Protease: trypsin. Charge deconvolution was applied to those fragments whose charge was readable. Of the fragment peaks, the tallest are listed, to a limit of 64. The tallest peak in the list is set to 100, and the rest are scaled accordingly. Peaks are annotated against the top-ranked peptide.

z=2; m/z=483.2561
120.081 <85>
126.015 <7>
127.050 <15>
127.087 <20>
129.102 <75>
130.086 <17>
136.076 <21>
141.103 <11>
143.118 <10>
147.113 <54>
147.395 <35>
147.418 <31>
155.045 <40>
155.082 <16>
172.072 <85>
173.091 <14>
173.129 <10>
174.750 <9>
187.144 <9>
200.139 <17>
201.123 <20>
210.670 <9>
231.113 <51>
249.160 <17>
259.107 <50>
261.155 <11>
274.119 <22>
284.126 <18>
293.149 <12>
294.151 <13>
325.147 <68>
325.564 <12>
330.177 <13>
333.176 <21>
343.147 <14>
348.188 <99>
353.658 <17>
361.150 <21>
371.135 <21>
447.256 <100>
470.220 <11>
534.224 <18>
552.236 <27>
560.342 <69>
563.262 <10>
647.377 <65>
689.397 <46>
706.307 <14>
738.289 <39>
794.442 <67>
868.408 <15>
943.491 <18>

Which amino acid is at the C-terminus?
Lysine, symbol K.

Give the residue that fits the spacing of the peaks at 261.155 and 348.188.
The spacing comes out at 87.033. That corresponds to serine (S), residue mass 87.032.

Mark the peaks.
147.11  y1
261.16  y2
348.19  y3
447.26  y4
560.34  y5
647.38  y6
794.44  y7
172.07  b2
129.10  y1-18
130.09  y1-17
330.18  y3-18
155.05  b2-17
173.13  internal-SI-28
201.12  internal-SI
120.08  immonium F

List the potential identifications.
* GNFSIVSNK (99%)

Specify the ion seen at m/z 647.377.
Identity of m/z 647.377: y6 - the last 6 residues (SIVSNK), charge 1+.